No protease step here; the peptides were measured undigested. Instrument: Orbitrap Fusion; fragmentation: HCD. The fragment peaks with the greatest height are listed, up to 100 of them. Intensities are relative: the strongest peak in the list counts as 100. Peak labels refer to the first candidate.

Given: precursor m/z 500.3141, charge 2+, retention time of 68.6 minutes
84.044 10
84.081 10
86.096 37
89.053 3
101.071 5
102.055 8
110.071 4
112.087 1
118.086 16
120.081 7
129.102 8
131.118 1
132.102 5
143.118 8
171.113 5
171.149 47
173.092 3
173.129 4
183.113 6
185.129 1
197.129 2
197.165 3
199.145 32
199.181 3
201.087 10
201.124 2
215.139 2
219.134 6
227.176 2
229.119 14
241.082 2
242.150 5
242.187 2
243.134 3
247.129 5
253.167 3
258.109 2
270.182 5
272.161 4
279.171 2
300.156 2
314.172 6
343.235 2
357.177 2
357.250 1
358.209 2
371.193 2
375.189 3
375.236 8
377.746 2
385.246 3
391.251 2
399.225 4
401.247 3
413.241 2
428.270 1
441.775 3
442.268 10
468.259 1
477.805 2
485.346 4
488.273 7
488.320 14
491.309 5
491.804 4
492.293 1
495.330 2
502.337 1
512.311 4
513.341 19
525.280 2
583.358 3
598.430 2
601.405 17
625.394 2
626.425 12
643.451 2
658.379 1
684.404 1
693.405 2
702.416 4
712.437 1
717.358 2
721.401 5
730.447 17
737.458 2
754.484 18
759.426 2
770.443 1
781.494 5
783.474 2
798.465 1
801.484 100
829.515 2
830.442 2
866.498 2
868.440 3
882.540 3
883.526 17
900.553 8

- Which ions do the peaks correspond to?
    84.044 Imm-E-H2O
  86.096 Imm-L/I
  102.055 Imm-E
  112.087 Imm-R-NH3
  118.086 y1+
  143.118 internal-VA-CO
  171.113 internal-VA
  171.149 a2+
  173.092 internal-AE-CO
  199.145 b2+
  199.181 internal-LL-CO
  201.087 internal-AE
  201.124 y2-H2O+
  215.139 internal-EL-CO
  219.134 y2+
  227.176 internal-LL
  242.187 a3+
  243.134 internal-EL
  270.182 b3+
  300.156 internal-VAE
  314.172 internal-AEL
  358.209 y3-NH3+
  375.236 y3+
  391.251 b7++
  399.225 b4+
  401.247 y7++
  413.241 internal-VAEL
  441.775 b8++
  442.268 y8-NH3++
  488.320 y4+
  491.309 prec-H2O++
  491.804 prec-NH3++
  512.311 b5+
  601.405 y5+
  625.394 b6+
  712.437 y6-H2O+
  730.447 y6+
  781.494 b7+
  783.474 y7-H2O+
  801.484 y7+
  882.540 b8+
  883.526 y8-NH3+
  900.553 y8+

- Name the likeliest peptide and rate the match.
  VVAELLRTV
Confidence: 99%
Next best: nothing close
Likely co-fragmented peptide: KLTGILQEV (2+, m/z 500.81): y2+ 247.129, b3+ 343.235, y3+ 375.189, y4+ 488.273, b5+ 513.341, b6+ 626.425, y6+ 658.379, b7+ 754.484, y7+ 759.426